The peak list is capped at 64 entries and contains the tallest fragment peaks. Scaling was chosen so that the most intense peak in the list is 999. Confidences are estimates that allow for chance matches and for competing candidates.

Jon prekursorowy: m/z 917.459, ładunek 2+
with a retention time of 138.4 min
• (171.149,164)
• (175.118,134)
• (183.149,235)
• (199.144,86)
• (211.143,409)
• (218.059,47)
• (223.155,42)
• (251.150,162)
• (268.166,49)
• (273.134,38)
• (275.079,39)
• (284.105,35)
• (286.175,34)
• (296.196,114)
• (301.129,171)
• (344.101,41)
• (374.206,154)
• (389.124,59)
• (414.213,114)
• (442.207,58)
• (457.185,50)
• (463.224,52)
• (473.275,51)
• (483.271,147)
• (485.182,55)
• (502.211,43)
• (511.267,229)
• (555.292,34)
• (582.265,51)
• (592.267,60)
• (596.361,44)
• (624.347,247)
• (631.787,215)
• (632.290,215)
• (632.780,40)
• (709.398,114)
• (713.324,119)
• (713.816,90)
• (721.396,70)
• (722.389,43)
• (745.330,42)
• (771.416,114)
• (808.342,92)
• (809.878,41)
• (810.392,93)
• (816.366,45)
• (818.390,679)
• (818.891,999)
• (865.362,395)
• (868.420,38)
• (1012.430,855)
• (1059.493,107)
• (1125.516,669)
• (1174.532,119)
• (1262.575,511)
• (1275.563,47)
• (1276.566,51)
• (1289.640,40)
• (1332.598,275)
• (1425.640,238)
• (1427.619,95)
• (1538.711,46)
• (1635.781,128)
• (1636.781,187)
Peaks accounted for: 171.149 (a2); 175.118 (y1); 183.149 (int(PL-CO)); 199.144 (b2); 211.143 (int(PL)); 223.155 (int(HL-CO)); 251.150 (int(HL)); 273.134 (int(YH-CO)); 296.196 (b3); 301.129 (int(YH)); 374.206 (int(PLY)); 414.213 (int(LYH)); 463.224 (y4); 473.275 (int(VPLY)); 511.267 (int(PLYH)); 592.267 (y5); 624.347 (int(PLYHL)); 631.787 (y11++); 632.290 (y11++ M+1); 709.398 (b6); 713.324 (y12++); 771.416 (int(PLYHLF)); 808.342 (y7); 809.878 (y14-NH3++); 818.390 (y14++); 818.891 (y14++ M+1); 865.362 (y8); 1012.430 (y9); 1125.516 (y10); 1262.575 (y11); 1425.640 (y12); 1538.711 (y13); 1635.781 (y14); 1636.781 (y14 M+1)
Candidates, best first:
1) VVPLYHLFGSEENSSR: firm
Elemental formula: C82H124N22O26 | Calculated monoisotopic mass: 1832.9057 Da | Share of listed intensity explained: 80% | Taxon: Pseudomonas aeruginosa
Likely interfering peptide: C[+57.0215]GGNLGTDGSVAYMFER, charge 2, m/z 917.40; its peaks: 218.059 (b2); 275.079 (b3); 389.124 (b4); 582.265 (y4); 745.330 (y5); 816.366 (y6); 1059.493 (y9); 1275.563 (y11)

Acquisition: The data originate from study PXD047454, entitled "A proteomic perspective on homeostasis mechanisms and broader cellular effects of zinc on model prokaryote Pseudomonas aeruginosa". Origin (species): Pseudomonas aeruginosa PAO1. Recorded for this sample: material: cells; medium: M9 minimal medium; time: 16 h (mid-log phase). Digestion of the proteins employed trypsin. Data acquired on Q Exactive.